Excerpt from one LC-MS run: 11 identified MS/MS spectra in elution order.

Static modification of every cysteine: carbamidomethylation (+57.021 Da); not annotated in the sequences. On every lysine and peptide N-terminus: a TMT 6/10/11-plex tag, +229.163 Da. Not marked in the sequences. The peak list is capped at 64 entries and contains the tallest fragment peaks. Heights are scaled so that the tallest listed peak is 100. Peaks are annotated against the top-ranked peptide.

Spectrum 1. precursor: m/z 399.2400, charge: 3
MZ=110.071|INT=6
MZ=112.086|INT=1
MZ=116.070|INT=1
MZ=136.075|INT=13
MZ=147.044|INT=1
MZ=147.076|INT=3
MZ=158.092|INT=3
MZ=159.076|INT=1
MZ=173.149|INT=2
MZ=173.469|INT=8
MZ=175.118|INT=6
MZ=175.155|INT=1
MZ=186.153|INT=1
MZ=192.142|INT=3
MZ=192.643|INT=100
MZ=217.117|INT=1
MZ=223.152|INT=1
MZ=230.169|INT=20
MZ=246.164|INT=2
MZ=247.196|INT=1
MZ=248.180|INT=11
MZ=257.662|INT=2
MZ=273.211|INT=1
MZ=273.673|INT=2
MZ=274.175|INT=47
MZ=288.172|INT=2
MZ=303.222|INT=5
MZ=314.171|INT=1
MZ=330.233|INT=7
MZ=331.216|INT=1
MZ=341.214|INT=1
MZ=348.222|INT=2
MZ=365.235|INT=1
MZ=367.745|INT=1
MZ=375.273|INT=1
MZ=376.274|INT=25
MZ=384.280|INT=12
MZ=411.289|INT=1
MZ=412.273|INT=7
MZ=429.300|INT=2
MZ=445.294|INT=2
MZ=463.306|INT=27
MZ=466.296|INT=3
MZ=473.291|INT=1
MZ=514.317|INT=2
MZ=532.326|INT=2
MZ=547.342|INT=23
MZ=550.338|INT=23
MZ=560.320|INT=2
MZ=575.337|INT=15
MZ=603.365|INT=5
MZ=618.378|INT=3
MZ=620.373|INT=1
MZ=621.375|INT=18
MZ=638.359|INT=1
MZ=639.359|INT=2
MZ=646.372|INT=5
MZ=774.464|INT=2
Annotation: 376.274 y1 +K, 463.306 y2 +S, 550.338 y3 +S, 621.375 y4 +A, 575.337 b3 +M(ox)VV, 646.372 b4 +A, 445.294 y2-H2O, 223.152 y2-H2O++, 532.326 y3-H2O, 603.365 y4-H2O, 412.273 b2-CH4SO, 547.342 a3, 618.378 a4, 230.169 whole tag
Rank 1: M(ox)VVASSK
Est. probability: 95%
Alternatives: nothing close

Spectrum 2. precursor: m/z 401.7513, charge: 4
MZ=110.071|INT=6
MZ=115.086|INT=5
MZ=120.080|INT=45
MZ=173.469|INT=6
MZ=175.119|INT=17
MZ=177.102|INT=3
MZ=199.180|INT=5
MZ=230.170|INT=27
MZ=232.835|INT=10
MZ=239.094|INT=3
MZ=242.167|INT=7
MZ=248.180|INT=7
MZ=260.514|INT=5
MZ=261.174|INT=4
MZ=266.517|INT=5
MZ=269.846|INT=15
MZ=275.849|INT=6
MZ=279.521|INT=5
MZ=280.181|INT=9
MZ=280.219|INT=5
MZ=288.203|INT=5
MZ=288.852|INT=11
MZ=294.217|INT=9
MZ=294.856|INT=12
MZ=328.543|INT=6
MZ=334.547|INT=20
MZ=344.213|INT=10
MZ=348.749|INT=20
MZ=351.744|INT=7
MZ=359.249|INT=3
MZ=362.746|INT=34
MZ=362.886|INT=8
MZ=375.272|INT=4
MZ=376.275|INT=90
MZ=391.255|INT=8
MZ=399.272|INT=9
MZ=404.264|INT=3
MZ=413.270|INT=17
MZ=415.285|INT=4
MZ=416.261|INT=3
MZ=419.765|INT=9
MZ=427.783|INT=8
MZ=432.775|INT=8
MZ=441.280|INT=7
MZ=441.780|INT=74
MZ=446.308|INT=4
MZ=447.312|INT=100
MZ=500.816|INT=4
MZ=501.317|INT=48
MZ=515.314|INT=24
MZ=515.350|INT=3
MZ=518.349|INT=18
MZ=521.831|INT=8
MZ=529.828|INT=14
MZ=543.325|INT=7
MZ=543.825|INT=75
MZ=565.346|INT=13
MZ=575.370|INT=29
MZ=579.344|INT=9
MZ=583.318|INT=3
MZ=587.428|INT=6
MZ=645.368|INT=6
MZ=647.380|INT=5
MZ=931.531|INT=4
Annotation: 376.275 y1 +K, 447.312 y2 +A, 518.349 y3 +A, 575.370 y4 +G, 587.428 b1 +K, 294.217 b1++, 362.746 b2++ +H, 242.167 b2+++, 413.270 b3++ +T, 275.849 b3+++, 441.780 b4++ +G, 294.856 b4+++, 515.314 b5++ +F, 543.825 b6++ +G, 362.886 b6+++, 579.344 b7++ +A, 359.249 y1-NH3, 501.317 y3-NH3, 404.264 b3-H2O++, 432.775 b4-H2O++, 110.071 Imm-H, 120.080 Imm-F, 230.170 whole tag
Rank 1: KHTGFGAAK
Est. probability: 99%
Alternatives: nothing close

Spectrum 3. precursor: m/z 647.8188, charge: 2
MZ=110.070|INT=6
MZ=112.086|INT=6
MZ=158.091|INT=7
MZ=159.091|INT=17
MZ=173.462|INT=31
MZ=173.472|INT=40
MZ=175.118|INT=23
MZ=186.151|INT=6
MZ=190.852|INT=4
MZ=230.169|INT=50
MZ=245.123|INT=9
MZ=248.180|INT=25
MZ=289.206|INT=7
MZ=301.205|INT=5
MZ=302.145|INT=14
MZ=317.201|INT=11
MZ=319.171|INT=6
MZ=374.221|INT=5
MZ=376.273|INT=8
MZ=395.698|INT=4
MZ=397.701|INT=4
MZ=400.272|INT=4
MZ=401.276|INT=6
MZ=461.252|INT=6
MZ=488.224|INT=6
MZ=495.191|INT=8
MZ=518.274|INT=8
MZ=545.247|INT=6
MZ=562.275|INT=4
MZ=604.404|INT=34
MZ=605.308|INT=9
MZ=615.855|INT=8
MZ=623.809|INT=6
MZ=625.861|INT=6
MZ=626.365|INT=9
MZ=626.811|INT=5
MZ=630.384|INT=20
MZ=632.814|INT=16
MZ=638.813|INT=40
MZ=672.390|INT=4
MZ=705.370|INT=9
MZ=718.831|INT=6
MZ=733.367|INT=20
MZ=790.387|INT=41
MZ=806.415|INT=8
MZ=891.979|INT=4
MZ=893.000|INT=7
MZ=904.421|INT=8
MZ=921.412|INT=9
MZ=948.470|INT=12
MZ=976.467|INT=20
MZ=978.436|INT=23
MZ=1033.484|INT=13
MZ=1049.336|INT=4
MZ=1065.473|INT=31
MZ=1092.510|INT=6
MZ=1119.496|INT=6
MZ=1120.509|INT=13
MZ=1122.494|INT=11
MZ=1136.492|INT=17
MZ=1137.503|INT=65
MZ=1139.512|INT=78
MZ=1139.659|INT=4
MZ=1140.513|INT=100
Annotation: 175.118 y1 +R, 319.171 y3 +GS, 562.275 y5 +GW, 921.412 y9, 978.436 y10 +G, 317.201 b1 +S, 374.221 b2 +G, 461.252 b3 +S, 518.274 b4 +G, 605.308 b5 +S, 733.367 b6 +Q, 790.387 b7 +G, 976.467 b8 +W, 1033.484 b9 +G, 1120.509 b10 +S, 158.091 y1-NH3, 245.123 y2-NH3, 302.145 y3-NH3, 488.224 y4-NH3, 545.247 y5-NH3, 289.206 a1, 705.370 a6, 948.470 a8, 638.813 precursor-H2O++, 112.086 Imm-R-NH3, 159.091 Imm-W, 230.169 whole tag
Rank 1: SGSGSQGWGSR
Est. probability: 99%
Alternatives: nothing close

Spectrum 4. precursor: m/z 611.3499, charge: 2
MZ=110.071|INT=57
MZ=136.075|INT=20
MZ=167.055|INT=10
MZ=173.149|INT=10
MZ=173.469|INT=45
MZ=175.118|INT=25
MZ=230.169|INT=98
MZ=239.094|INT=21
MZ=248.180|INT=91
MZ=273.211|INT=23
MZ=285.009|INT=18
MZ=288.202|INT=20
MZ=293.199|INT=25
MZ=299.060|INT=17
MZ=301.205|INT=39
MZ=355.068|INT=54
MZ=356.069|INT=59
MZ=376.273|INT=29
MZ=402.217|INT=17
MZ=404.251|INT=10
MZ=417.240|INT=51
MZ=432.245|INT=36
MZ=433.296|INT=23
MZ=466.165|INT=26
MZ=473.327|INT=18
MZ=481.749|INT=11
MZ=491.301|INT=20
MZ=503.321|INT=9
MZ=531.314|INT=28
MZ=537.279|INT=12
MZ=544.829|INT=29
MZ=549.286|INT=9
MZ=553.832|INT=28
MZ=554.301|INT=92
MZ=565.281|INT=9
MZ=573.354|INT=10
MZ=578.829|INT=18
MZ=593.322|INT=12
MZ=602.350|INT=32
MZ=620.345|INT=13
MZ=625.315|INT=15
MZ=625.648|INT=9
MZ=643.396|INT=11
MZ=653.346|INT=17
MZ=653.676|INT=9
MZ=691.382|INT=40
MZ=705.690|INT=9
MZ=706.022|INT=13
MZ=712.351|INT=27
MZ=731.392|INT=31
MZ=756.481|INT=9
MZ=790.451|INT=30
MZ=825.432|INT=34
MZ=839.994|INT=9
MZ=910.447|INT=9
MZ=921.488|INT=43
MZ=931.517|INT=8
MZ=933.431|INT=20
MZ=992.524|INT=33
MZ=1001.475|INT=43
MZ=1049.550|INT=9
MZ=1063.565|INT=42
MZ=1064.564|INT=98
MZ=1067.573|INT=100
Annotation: 491.301 y2 +KD, 620.345 y3 +E, 691.382 y4 +A, 790.451 y5 +V, 921.488 y6 +M, 301.205 b1 +A, 432.245 b2 +M, 531.314 b3 +V, 602.350 b4 +A, 731.392 b5 +E, 544.829 b6++ +K, 273.211 a1, 404.251 a2, 503.321 a3, 230.169 whole tag
Rank 1: AMVAEKD
Est. probability: 99%
Alternatives: nothing close

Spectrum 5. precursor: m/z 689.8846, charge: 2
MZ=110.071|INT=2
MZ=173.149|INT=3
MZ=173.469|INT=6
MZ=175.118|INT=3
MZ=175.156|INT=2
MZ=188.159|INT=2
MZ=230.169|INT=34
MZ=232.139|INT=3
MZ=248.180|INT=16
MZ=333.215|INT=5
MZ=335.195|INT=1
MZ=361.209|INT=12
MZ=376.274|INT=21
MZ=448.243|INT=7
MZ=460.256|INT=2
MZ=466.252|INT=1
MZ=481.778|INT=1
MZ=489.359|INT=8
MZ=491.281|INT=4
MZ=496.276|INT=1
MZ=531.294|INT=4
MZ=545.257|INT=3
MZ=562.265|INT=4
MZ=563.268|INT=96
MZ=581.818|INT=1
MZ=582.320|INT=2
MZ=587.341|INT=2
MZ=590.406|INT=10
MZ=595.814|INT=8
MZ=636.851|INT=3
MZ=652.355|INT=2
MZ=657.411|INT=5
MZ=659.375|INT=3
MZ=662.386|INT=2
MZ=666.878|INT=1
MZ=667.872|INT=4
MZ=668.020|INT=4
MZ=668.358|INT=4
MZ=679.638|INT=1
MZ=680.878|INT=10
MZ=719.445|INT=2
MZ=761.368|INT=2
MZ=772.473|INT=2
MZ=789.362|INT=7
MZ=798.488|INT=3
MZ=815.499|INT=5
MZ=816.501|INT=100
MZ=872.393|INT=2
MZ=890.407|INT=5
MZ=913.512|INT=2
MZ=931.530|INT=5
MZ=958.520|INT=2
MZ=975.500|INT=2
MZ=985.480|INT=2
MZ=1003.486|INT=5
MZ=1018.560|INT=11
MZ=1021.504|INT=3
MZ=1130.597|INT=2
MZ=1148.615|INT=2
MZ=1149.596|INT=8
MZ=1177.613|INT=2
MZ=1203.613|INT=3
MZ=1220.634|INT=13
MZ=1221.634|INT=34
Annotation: 376.274 y1 +K, 489.359 y2 +L, 590.406 y3 +T, 719.445 y4 +E, 816.501 y5 +P, 931.530 y6 +D, 1018.560 y7 +S, 361.209 b1 +M, 448.243 b2 +S, 563.268 b3 +D, 789.362 b5 +PE, 890.407 b6 +T, 1003.486 b7 +L, 798.488 y5-H2O, 913.512 y6-H2O, 545.257 b3-H2O, 872.393 b6-H2O, 985.480 b7-H2O, 333.215 a1, 761.368 a5, 975.500 a7, 680.878 precursor-H2O++, 230.169 whole tag
Rank 1: MSDPETLK
Est. probability: 99%
Alternatives: nothing close

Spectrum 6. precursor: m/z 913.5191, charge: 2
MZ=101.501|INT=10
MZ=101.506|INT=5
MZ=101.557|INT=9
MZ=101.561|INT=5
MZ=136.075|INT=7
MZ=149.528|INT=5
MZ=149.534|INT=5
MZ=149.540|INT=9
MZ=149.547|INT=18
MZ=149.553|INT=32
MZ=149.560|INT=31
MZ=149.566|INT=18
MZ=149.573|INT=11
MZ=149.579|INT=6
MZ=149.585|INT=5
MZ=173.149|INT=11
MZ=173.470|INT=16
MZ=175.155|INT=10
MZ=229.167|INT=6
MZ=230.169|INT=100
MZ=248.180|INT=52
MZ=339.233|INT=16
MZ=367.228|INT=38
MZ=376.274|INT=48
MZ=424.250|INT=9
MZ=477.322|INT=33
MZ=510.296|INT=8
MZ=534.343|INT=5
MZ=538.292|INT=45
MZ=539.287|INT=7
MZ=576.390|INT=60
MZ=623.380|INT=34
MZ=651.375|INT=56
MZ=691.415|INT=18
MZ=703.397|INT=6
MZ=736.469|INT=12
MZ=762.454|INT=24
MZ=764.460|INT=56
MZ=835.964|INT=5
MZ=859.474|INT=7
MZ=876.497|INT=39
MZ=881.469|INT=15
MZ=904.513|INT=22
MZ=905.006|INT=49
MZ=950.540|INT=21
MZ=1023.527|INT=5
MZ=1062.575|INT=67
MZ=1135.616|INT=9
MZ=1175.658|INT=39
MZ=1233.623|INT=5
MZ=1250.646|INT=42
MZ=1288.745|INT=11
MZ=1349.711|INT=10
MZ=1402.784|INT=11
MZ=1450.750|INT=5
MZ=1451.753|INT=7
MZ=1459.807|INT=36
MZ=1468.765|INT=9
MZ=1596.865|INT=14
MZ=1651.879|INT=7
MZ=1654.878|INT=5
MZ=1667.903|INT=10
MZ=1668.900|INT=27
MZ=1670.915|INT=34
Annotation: 376.274 y1 +K, 477.322 y2 +T, 576.390 y3 +V, 691.415 y4 +D, 762.454 y5 +A, 876.497 y6 +N, 1062.575 y7 +W, 1175.658 y8 +I, 1288.745 y9 +I, 1402.784 y10 +N, 1459.807 y11 +G, 367.228 b1 +H, 424.250 b2 +G, 538.292 b3 +N, 651.375 b4 +I, 764.460 b5 +I, 950.540 b6 +W, 1135.616 b8 +NA, 1250.646 b9 +D, 1349.711 b10 +V, 1450.750 b11 +T, 859.474 y6-NH3, 1233.623 b9-NH3, 339.233 a1, 510.296 a3, 623.380 a4, 736.469 a5, 904.513 precursor-H2O++, 905.006 precursor-NH3++, 230.169 whole tag, 1451.753 b11 13C
Rank 1: HGNIIWNADVTK
Est. probability: 99%
Alternatives: nothing close

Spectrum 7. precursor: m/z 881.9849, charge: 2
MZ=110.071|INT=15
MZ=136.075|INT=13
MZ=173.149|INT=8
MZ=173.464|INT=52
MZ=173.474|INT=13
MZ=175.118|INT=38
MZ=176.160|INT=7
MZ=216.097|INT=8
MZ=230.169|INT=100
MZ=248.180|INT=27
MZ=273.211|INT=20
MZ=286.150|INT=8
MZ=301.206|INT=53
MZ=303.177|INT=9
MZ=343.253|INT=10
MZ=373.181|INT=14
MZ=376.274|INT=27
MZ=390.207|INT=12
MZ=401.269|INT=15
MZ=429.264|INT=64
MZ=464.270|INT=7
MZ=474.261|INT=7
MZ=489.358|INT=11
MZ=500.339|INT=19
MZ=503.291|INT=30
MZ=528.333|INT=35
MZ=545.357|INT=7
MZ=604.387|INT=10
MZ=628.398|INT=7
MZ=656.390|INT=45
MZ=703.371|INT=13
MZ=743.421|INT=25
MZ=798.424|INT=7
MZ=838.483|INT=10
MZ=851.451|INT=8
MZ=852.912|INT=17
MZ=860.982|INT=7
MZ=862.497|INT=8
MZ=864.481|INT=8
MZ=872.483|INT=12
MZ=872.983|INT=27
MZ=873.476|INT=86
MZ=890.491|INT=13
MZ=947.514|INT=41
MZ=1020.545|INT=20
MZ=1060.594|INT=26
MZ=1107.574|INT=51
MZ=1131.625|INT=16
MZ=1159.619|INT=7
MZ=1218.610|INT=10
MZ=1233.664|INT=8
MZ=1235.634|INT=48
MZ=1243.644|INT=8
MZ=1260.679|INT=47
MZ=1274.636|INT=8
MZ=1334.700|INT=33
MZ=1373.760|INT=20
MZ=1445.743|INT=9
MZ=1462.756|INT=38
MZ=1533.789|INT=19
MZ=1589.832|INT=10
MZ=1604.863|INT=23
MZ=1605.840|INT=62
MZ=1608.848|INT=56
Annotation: 175.118 y1 +R, 303.177 y2 +Q, 390.207 y3 +S, 503.291 y4 +I, 703.371 y6 +AE, 873.476 y8 +GI, 1020.545 y9 +F, 1107.574 y10 +S, 1235.634 y11 +Q, 1334.700 y12 +V, 1462.756 y13 +Q, 301.206 b1 +A, 429.264 b2 +Q, 528.333 b3 +V, 656.390 b4 +Q, 743.421 b5 +S, 890.491 b6 +F, 947.514 b7 +G, 1060.594 b8 +I, 1131.625 b9 +A, 1260.679 b10 +E, 1373.760 b11 +I, 286.150 y2-NH3, 373.181 y3-NH3, 1218.610 y11-NH3, 1445.743 y13-NH3, 872.483 b6-H2O, 1243.644 b10-NH3, 273.211 a1, 401.269 a2, 500.339 a3, 628.398 a4, 862.497 a6, 872.983 precursor-H2O++, 216.097 int. QS, 230.169 whole tag
Rank 1: AQVQSFGIAEISQR
Est. probability: 99%
Alternatives: nothing close

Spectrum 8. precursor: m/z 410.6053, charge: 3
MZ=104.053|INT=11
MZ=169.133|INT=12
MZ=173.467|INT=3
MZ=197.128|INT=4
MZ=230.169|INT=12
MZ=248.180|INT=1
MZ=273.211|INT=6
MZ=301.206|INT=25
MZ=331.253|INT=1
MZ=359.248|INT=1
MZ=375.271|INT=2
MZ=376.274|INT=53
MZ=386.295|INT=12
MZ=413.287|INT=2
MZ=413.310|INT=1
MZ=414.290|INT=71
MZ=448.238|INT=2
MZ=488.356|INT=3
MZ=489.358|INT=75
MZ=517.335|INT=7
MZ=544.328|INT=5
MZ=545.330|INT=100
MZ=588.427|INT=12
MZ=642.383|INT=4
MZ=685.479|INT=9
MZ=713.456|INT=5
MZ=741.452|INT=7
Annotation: 376.274 y1 +K, 489.358 y2 +I, 588.427 y3 +V, 685.479 y4 +P, 301.206 b1 +A, 414.290 b2 +I, 545.330 b3 +M, 642.383 b4 +P, 741.452 b5 +V, 359.248 y1-NH3, 273.211 a1, 386.295 a2, 517.335 a3, 713.456 a5, 169.133 int. PV-CO, 197.128 int. PV, 104.053 Imm-M, 230.169 whole tag
Rank 1: AIMPVIK
Est. probability: 99%
Alternatives: nothing close

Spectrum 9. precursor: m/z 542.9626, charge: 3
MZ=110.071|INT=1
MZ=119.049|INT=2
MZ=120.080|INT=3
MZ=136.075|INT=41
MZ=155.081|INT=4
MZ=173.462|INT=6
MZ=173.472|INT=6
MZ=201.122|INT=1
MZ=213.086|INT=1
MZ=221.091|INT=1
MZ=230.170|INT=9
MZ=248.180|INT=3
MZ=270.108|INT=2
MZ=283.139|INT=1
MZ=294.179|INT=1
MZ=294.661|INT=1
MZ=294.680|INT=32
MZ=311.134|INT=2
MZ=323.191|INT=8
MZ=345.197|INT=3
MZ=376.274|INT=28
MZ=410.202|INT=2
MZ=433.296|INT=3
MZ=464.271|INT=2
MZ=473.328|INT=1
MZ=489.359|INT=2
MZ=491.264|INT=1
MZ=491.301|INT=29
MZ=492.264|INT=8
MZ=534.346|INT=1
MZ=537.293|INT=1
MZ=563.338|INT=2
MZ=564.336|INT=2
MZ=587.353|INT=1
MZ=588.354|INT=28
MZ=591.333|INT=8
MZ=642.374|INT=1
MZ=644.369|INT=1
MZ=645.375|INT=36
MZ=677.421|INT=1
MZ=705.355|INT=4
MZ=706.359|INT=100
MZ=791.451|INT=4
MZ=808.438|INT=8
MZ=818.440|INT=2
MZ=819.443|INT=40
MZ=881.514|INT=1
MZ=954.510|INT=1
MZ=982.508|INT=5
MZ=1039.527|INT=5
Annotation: 376.274 y1 +K, 491.301 y2 +D, 588.354 y3 +P, 294.680 y3++, 645.375 y4 +G, 323.191 y4++, 808.438 y5 +Y, 345.197 b1 +D, 492.264 b2 +F, 591.333 b3 +V, 706.359 b4 +D, 819.443 b5 +I, 982.508 b6 +Y, 1039.527 b7 +G, 464.271 a2, 563.338 a3, 791.451 a5, 954.510 a6, 537.293 precursor-NH3+++, 155.081 int. GP, 213.086 int. PD, 221.091 int. YG, 270.108 int. GPD, 120.080 Imm-F, 136.075 Imm-Y, 230.170 whole tag
Rank 1: DFVDIYGPDK
Est. probability: 99%
Alternatives: nothing close

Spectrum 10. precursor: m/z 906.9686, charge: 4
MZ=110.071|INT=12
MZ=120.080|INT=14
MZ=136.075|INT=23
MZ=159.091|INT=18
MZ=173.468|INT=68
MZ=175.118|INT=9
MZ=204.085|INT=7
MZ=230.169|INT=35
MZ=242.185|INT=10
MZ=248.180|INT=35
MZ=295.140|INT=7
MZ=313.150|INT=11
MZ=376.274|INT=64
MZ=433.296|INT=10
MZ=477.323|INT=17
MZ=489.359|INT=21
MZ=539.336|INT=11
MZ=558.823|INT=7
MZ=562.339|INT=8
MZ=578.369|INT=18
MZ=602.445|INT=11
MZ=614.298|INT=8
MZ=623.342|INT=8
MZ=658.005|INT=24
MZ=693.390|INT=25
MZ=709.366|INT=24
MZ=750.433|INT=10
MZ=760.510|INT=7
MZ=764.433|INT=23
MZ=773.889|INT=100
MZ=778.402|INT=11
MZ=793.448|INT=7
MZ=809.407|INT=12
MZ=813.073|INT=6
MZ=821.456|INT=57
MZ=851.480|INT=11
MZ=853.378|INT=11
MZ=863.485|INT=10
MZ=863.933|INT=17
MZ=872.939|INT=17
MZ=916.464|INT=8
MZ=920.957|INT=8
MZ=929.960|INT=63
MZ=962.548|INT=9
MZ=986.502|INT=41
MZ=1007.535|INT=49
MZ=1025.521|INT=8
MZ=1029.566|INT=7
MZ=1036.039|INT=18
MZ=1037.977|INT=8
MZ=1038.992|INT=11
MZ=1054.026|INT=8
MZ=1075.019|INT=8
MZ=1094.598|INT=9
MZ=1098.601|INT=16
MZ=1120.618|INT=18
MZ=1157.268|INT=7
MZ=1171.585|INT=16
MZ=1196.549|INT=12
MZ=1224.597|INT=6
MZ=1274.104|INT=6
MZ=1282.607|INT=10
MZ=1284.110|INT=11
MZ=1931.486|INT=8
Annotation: 376.274 y1 +K, 477.323 y2 +T, 578.369 y3 +T, 693.390 y4 +D, 764.433 y5 +A, 821.456 y6 +G, 1007.535 y7 +W, 1120.618 y8 +I, 558.823 b7++, 623.342 b8++ +E, 709.366 b10++ +GD, 773.889 b11++ +E, 872.939 b13++ +PT, 929.960 b14++ +N, 986.502 b15++ +I, 1036.039 b16++ +V, 1171.585 b19++ +VDG, 863.933 b13-H2O++, 920.957 b14-H2O++, 295.140 int. PTN-H2O, 313.150 int. PTN, 136.075 Imm-Y, 159.091 Imm-W, 230.169 whole tag
Rank 1: KGSQGAEEGDEPTNIVVDGYIWGADTTK
Est. probability: 99%
Alternatives: nothing close

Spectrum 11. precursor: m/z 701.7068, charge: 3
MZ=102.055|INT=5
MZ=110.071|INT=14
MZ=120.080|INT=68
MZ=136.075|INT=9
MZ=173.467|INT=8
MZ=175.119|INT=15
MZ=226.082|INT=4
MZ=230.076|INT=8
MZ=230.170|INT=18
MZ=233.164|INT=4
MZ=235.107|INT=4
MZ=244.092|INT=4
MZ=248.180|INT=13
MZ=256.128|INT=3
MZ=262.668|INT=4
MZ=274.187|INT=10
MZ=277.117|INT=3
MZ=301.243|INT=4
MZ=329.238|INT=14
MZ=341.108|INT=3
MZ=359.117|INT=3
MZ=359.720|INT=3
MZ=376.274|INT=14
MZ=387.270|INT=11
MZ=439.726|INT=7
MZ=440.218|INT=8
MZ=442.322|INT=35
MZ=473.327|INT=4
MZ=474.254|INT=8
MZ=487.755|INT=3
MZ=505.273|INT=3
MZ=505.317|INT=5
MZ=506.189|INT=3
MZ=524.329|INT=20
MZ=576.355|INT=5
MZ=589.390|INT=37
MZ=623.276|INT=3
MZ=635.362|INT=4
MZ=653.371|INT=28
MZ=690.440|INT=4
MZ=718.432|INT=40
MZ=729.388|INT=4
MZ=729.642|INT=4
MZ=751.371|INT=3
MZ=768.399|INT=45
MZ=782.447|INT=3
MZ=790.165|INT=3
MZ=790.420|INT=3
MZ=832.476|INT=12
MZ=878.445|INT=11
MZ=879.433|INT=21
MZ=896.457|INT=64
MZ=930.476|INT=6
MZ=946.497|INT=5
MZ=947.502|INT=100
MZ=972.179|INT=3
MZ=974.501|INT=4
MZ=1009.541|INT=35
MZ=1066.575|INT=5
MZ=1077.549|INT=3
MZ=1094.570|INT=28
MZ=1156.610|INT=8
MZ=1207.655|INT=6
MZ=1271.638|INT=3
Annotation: 175.119 y1 +R, 274.187 y2 +V, 387.270 y3 +I, 524.329 y4 +H, 262.668 y4++, 653.371 y5 +E, 768.399 y6 +D, 896.457 y7 +Q, 1009.541 y8 +L, 505.273 y8++, 1156.610 y9 +F, 1271.638 y10 +D, 329.238 b1 +V, 442.322 b2 +I, 589.390 b3 +F, 718.432 b4 +E, 832.476 b5 +N, 947.502 b6 +D, 1094.570 b7 +F, 1207.655 b8 +L, 635.362 y5-H2O, 751.371 y6-NH3, 878.445 y7-H2O, 879.433 y7-NH3, 439.726 y7-H2O++, 440.218 y7-NH3++, 930.476 b6-NH3, 1077.549 b7-NH3, 301.243 a1, 690.440 a4, 1066.575 a7, 226.082 int. EN-H2O, 230.076 int. ND, 244.092 int. EN, 277.117 int. FE, 341.108 int. END-H2O, 359.117 int. END, 506.189 int. FEND, 102.055 Imm-E, 110.071 Imm-H, 120.080 Imm-F, 230.170 whole tag
Rank 1: VIFENDFLQDEHIVR
Est. probability: 99%
Alternatives: nothing close

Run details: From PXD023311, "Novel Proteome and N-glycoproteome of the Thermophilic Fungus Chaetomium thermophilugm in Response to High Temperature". Biological source: Thermochaetoides thermophila. Conditions of this sample: strain: CGMCC 3.17990; material: mycelium; medium: CCM medium; time: 3 days growth; temperature: 30, 50 and 55 °C mixed in one TMT set; fraction: 11. Digestion was done with trypsin. Instrument = Q Exactive Plus; fragmentation = HCD.